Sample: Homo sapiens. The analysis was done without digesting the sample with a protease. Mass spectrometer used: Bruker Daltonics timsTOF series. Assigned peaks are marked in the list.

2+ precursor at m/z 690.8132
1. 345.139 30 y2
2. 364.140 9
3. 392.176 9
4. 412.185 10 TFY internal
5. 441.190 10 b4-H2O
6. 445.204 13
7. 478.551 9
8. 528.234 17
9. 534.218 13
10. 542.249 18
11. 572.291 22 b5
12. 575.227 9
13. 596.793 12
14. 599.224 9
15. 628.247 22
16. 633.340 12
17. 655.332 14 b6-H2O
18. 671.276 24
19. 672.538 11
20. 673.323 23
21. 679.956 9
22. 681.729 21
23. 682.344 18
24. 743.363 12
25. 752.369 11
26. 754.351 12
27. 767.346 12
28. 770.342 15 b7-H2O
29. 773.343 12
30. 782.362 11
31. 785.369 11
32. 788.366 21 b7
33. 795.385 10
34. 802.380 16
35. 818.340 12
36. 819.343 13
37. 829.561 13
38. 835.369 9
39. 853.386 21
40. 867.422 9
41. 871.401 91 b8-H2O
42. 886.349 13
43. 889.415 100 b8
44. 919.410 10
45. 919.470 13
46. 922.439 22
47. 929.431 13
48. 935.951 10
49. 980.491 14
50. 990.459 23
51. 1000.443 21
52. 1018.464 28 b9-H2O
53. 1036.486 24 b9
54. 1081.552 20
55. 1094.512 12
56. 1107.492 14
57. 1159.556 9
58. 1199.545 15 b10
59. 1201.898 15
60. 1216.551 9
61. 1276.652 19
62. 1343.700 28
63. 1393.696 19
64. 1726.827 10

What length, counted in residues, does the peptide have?
Its length is 11 residues.

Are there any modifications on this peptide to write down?
The answer is no.

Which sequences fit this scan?
TVEELTDTFYY
Confidence: 99%

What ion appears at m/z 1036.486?
The ion at m/z 1036.486 is b9, corresponding to the first 9 residues (TVEELTDTF), charge 1+.

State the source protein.
Protein THEMIS2 (THEMIS2, Q5TEJ8), residues 527 to 537.

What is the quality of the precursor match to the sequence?
The calculated m/z is 690.8139, so the error is -1.0 ppm.